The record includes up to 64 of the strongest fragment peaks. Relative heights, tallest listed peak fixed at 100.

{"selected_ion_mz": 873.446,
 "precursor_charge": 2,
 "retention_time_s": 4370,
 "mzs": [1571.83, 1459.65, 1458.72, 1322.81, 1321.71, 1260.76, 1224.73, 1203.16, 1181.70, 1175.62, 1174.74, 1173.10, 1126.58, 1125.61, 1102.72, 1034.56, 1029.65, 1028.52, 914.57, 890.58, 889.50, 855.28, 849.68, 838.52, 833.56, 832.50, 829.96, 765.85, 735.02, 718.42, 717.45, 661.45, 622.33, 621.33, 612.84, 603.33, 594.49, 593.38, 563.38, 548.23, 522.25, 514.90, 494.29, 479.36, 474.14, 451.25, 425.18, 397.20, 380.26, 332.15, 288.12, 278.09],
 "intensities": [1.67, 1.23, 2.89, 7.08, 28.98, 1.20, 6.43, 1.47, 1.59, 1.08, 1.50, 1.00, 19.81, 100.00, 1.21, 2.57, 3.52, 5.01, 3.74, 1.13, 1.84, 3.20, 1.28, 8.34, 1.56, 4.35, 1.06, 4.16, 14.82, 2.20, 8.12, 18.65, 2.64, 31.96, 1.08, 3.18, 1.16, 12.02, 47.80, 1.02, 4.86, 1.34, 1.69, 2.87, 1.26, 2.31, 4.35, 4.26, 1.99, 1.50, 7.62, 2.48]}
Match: GGYFPVPPVDSLNDIR
Confidence: near certain
Chemical formula: C80H120N20O24
Calculated mass: 1744.8784 Da
Intensity explained: 86%
Bond coverage: 9 of 15
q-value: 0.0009
Neutral mass: 1744.877 Da
Stretches of unproven order: G1-Y3, P8-V9, S11-D14
Assignments: 278.09 [b3]; 288.12 [y2]; 397.20 [a4]; 425.18 [b4]; 522.25 [b5]; 563.38 [y10^2]; 593.38 [a6]; 603.33 [b6-18]; 621.33 [b6]; 622.33 [b6 M+1]; 661.45 [y12^2]; 717.45 [y6]; 718.42 [b7]; 735.02 [y13^2]; 832.50 [y7]; 833.56 [y7 M+1]; 1028.52 [y9]; 1125.61 [y10]; 1126.58 [y10 M+1]; 1224.73 [y11]; 1321.71 [y12]; 1322.81 [y12 M+1]; 1458.72 [b14]; 1459.65 [b14 M+1]; 1571.83 [b15]

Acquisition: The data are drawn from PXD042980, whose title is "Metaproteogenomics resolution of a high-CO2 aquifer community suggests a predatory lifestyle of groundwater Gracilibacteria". Sample details: organism: groundwater microbial community; material: filtered groundwater biomass; setting: high-CO2 cold-water geyser groundwater; extract: SDS protein extract, in-gel tryptic digest. Digestion protease: trypsin. Acquisition: CID on LTQ Orbitrap Elite. Low-resolution MS/MS; allow 0.5 m/z on fragment masses.